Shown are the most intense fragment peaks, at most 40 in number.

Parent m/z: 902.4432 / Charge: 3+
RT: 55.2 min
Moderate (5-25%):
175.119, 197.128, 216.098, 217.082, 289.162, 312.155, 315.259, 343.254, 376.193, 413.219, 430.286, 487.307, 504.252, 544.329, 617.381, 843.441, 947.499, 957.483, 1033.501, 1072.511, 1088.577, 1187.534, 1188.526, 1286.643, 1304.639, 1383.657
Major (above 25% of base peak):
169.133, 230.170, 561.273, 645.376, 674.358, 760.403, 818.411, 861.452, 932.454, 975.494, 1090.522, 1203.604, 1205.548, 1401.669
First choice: [TMT6plex]-LSGGTDTNLDTPVDGTNGSLGGASGGR
Conf.: 99%
Elemental formula: C106[13C]4H182N33[15N]O45
Monoisotopic mass: 2704.3103 Da
Matched intensity: 98%
Bond coverage: 22 of 26
Order not shown by the fragments: P12-V13, G18-S19, G22-A23
Assignments: 760.403: b6, 975.494: b8, 1090.522: y13, 1203.604: b10, 561.273: y7, 1401.669: y16, 1205.548: y14, 818.411: y10, 169.133: internal PV-CO, 932.454: y11, 861.452: b7, 230.170: cleaved tag, 645.376: b5, 674.358: y8, 312.155: internal PVD, 544.329: b4, 343.254: b1, 1088.577: b9, 376.193: y4, 430.286: b2, 843.441: b7-H2O, 217.082: internal TD, 487.307: b3, 175.119: y1, 504.252: y6, 947.499: a8, 1033.501: y12, 1072.511: y13-H2O, 1188.526: y14-NH3, 289.162: y3, 197.128: internal PV, 1286.643: b11-H2O, 315.259: a1, 1383.657: y16-H2O, 617.381: a5, 216.098: internal TN, 1187.534: y14-H2O, 957.483: b8-H2O

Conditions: This one is from Drosophila melanogaster. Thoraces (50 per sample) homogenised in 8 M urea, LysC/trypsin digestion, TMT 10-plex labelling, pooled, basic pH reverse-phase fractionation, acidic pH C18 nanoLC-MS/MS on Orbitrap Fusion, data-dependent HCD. Sample conditions: run type: fraction series; strain: w1118; material: thorax (skeletal muscle), male; mixed conditions: age 1 week and 8 weeks; fraction: 8. The digesting enzyme was trypsin. Instrument: Orbitrap Fusion; fragmentation: HCD.